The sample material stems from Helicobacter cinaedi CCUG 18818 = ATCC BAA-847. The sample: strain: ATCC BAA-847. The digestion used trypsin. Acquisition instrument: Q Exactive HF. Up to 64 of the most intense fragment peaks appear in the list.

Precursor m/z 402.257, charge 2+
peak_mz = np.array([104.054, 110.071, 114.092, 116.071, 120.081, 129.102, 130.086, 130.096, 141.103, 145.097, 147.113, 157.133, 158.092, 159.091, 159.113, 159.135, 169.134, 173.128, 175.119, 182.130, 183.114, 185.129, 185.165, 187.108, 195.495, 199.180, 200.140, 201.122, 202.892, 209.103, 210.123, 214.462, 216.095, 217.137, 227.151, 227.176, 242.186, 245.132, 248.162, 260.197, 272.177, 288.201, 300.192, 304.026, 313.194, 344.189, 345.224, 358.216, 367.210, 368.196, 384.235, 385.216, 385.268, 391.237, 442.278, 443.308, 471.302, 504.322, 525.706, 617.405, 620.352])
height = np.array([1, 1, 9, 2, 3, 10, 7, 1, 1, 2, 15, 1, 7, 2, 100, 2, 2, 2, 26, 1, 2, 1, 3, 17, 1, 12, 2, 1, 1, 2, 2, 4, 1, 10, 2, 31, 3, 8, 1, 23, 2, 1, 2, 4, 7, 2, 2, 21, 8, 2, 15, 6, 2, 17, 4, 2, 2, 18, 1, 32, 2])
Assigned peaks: y1+ (147.113), y2+ (260.197), y3+ (391.237), y4+ (504.322), y5+ (617.405), b2+ (187.108), b3+ (300.192), y1-H2O+ (129.102), y1-NH3+ (130.086), y2-H2O+ (242.186), a2+ (159.113), internal IL-CO (199.180), internal LM-CO (217.137), internal IL (227.176), internal LM (245.132), internal ILM (358.216), internal ILMI (471.302), immonium M (104.054)
Leading candidate: SVILMIK (0.99)
Modifications: none
Formula: C37H70N8O9S
Monoisotopic mass: 802.4986 Da
Intensity explained: 69%
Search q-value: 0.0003
Protein: Type III pantothenate kinase (coaX, A0AAI8MMT1)
Taxon: Helicobacter cinaedi
Order not fixed by the main ion series: S1-V2